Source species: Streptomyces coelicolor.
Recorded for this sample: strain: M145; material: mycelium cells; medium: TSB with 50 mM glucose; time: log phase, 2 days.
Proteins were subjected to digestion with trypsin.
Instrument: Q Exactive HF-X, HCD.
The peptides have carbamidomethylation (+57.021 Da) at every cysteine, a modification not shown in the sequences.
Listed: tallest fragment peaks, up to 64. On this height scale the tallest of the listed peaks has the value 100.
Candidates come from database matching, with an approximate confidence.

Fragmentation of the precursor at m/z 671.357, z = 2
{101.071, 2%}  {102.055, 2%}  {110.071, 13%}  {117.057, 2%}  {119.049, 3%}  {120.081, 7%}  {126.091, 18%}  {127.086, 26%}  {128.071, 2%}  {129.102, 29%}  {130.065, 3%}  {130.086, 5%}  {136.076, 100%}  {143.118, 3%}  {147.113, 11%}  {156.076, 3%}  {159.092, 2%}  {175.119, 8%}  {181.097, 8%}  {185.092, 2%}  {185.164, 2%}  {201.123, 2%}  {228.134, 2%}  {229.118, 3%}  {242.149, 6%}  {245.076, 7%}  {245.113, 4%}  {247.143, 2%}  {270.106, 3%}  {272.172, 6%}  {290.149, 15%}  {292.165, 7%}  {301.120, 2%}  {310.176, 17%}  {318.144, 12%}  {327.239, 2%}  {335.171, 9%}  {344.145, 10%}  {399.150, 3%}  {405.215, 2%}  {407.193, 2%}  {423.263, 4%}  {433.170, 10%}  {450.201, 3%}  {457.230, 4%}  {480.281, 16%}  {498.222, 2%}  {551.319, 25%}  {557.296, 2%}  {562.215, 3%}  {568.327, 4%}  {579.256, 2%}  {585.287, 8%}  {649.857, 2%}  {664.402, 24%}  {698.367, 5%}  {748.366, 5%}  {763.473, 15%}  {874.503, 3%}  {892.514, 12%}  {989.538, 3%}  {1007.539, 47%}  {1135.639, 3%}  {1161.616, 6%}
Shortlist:
1) YK(+43.01)DEVIAGLYK | 85%
Formula: C62H96N14O19 | Matched intensity: 69% | Taxon: Streptomyces coelicolor | Residues whose order the peaks leave open: Y1-K2
Matched peaks: Y immonium 136.076, y9 1007.539, y1-H2O 129.102, y5 551.319, y6 664.402, y2 310.176, y4 480.281, y7 763.473, y8 892.514, b2-NH3 318.144, y1 147.113, internal-DEV 344.145, b3-NH3 433.170, b2 335.171, internal-DE 245.076, y2-H2O 292.165, y10-NH3 1161.616, internal-IAG 242.149, y1-NH3 130.086, internal-DEVI 457.230, y3 423.263, b4-NH3 562.215, y9-H2O 989.538, b3 450.201, y8-H2O 874.503, internal-EV 229.118, internal-AGLY 405.215, internal-EV-CO 201.123, E immonium 102.055